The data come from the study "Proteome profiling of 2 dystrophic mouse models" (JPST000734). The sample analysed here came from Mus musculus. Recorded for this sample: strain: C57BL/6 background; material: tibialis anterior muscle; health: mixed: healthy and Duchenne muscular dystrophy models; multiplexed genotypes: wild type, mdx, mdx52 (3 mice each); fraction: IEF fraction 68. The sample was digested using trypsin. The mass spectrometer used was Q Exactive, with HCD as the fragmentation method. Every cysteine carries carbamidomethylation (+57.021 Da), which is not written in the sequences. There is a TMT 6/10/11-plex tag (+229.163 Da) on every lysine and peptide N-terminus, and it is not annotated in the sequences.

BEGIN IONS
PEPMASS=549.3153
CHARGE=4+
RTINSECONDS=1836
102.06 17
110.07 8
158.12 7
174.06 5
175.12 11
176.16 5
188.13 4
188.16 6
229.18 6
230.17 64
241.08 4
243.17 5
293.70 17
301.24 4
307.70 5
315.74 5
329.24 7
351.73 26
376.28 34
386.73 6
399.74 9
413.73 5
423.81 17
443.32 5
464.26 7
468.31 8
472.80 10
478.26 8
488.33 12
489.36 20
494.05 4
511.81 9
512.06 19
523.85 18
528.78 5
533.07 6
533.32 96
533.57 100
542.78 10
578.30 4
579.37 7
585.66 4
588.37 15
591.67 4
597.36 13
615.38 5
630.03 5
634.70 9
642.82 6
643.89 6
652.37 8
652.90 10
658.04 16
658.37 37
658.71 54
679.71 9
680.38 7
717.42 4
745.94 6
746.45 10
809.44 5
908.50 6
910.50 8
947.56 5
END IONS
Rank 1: VREM[Oxidation]EEEAEKLK
Confidence in the match: 0.99
Modifications: oxidation on M4 | Calculated monoisotopic mass: 2193.2284 Da | Precursor mass error: +1.7 ppm | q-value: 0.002 | Order taken from the database: none
Peaks accounted for:
376.28 y(1)
489.36 y(2)
423.81 y(3)^2+
488.33 y(4)^2+
523.85 y(5)^2+
588.37 y(6)^2+
652.90 y(7)^2+
717.42 y(8)^2+
329.24 b(1)
243.17 b(2)^2+
307.70 b(3)^2+
579.37 y(6)-18^2+
643.89 y(7)-18^2+
468.31 b(2)-17
597.36 b(3)-17
301.24 a(1)
533.32 precursor-64^4+
102.06 Imm-E
230.17 tag ion
533.57 precursor-64^4+ isotope